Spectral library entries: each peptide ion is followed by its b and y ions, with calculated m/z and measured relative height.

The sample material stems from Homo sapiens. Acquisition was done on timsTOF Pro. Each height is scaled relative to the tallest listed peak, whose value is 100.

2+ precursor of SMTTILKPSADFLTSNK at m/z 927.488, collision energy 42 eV
348.188 15 (y3)
421.175 100 (b4)
449.235 34 (y4)
534.259 88 (b5)
647.343 32 (b6)
709.388 40 (y6)
775.438 51 (b7)
824.415 58 (y7)
872.491 15 (b8)
1079.537 60 (y10)
1145.587 75 (b11)
1320.716 40 (y12)

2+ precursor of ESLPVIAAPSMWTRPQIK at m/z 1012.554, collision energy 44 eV
260.197 70 (y2)
427.219 56 (b4)
485.308 34 (y4)
526.287 48 (b5)
639.371 100 (b6)
641.409 38 (y5)
710.408 53 (b7)
781.445 16 (b8)
928.536 62 (y7)
965.530 70 (b10)
1243.662 22 (y10)
1314.699 16 (y11)
1385.736 50 (y12)

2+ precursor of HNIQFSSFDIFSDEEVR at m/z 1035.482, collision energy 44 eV
252.109 100 (b2)
274.187 54 (y2)
365.193 57 (b3)
403.230 81 (y3)
493.252 58 (b4)
532.273 64 (y4)
640.320 70 (b5)
647.299 46 (y5)
727.352 30 (b6)
734.332 12 (y6)
881.400 53 (y7)
961.453 29 (b8)
994.484 23 (y8)
1076.480 27 (b9)
1189.564 21 (b10)
1538.691 27 (b13)